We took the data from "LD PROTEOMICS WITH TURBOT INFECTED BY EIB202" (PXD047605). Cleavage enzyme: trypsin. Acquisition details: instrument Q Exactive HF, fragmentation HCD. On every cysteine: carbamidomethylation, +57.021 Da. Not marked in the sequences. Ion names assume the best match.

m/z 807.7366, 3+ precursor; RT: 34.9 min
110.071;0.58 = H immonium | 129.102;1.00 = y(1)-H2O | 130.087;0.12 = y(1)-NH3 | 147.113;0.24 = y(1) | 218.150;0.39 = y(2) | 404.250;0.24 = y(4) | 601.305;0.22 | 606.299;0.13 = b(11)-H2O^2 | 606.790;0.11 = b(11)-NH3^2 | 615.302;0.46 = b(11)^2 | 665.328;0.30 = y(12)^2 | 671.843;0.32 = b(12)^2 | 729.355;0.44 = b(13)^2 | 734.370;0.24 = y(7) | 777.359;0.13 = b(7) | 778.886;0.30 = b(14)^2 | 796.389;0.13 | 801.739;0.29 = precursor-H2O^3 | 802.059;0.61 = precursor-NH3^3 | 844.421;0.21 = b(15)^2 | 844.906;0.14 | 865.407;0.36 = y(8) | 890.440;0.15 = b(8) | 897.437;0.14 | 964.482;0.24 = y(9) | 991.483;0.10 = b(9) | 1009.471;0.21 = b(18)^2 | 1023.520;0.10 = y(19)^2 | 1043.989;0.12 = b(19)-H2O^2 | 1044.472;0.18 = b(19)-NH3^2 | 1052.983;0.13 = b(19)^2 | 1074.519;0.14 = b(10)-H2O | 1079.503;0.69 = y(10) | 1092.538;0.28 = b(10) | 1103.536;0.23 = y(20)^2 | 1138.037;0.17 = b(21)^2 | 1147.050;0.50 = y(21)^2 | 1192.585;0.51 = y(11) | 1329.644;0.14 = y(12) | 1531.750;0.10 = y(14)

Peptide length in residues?
Number of residues: 22.

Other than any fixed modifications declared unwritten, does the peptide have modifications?
Modifications to report: none.

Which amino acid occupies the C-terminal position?
K = lysine.

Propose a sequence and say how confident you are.
KSCSSNLLTTHLDVMSQDSVAK
Chance of being right: 0.90
Other possibilities: none close

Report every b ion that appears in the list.
b7, b8, b9, b10, b11, b12, b13, b14, b15, b18, b19 and b21.